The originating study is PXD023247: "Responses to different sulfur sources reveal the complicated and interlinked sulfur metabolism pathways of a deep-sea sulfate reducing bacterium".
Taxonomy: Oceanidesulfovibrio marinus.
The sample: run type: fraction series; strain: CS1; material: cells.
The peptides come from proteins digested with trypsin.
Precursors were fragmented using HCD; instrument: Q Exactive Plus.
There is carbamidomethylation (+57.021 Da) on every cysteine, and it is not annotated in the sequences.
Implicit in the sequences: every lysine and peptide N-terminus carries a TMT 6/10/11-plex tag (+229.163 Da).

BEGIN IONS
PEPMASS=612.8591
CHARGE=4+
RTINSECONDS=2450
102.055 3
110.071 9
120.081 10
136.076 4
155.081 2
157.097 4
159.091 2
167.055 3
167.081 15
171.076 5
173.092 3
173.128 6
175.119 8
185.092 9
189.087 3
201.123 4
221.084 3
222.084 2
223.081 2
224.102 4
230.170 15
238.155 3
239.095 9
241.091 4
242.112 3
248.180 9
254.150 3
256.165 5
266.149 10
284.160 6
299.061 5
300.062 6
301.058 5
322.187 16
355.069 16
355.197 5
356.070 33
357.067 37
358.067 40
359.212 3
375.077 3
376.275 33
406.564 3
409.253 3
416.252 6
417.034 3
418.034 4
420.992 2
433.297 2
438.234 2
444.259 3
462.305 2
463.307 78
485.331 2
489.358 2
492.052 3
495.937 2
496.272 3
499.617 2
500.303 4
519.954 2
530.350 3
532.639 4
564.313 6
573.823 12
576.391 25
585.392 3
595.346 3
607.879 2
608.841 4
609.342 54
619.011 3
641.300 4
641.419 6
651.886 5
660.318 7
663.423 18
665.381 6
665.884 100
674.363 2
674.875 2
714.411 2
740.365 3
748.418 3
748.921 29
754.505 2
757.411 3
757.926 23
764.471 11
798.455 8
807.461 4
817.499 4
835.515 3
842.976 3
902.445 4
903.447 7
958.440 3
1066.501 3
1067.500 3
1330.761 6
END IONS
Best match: KEDVSEALPSVATSLSK [high, 99%]
Molecular formula: C99[13C]12H189N22[15N]3O35
Theoretical neutral mass: 2447.4092 Da
Source protein: Acetoin utilization protein (DQK91_17245, A0A6P1ZGC8)
Protein positions: 51-67
Measured neutral mass: 2447.407 Da
Annotation:
  102.055 imm. E
  155.081 AT-H2O internal
  157.097 PS-CO internal
  167.081 PS-H2O internal
  171.076 TS-H2O internal
  173.092 AT internal
  173.128 SL-CO internal
  185.092 PS internal
  189.087 TS internal
  201.123 SL internal
  230.170 intact tag
  266.149 PSV-H2O internal
  284.160 PSV internal
  355.197 PSVA internal
  376.275 y1
  409.253 y6-H2O 2+
  416.252 b3 2+
  463.307 y2
  573.823 b6 2+
  576.391 y3
  609.342 b7 2+
  663.423 y4
  665.884 b8 2+
  714.411 b9 2+
  748.921 b10-H2O 2+
  757.926 b10 2+
  764.471 y5
  798.455 b11-H2O 2+
  807.461 b11 2+
  817.499 y6-H2O
  835.515 y6
  842.976 b12 2+
  1330.761 b8